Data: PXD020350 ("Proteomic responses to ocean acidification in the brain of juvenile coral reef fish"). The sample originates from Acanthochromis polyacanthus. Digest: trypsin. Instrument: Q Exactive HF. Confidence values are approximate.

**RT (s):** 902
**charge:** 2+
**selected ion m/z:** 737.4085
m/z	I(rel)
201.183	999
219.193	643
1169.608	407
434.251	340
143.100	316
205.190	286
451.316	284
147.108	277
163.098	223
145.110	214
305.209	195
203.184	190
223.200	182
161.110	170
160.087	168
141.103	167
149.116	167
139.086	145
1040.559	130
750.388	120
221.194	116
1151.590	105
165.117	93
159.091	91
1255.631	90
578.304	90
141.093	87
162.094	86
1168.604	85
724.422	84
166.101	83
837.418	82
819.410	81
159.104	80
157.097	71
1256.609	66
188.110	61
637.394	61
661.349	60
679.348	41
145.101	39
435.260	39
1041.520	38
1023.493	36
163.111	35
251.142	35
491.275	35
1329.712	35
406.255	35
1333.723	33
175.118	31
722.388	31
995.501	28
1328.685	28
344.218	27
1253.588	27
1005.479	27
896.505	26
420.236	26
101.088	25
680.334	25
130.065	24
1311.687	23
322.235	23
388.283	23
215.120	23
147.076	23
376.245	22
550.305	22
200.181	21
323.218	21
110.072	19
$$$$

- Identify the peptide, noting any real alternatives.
  (+304.21)-EGSTASWK(+304.21)
Reliability: firm, 99%

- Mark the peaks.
  434.251: b1; 451.316: y1; 305.209: tag ion; 1040.559: y7; 750.388: b5; 159.091: imm W; 578.304: b3; 724.422: y3; 837.418: b6; 819.410: b6-H2O; 637.394: y2; 679.348: b4; 1023.493: b7; 491.275: b2; 406.255: a1; 722.388: a5; 995.501: a7; 1005.479: b7-H2O; 896.505: y5; 550.305: a3

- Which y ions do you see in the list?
  y1, y2, y3, y5 and y7.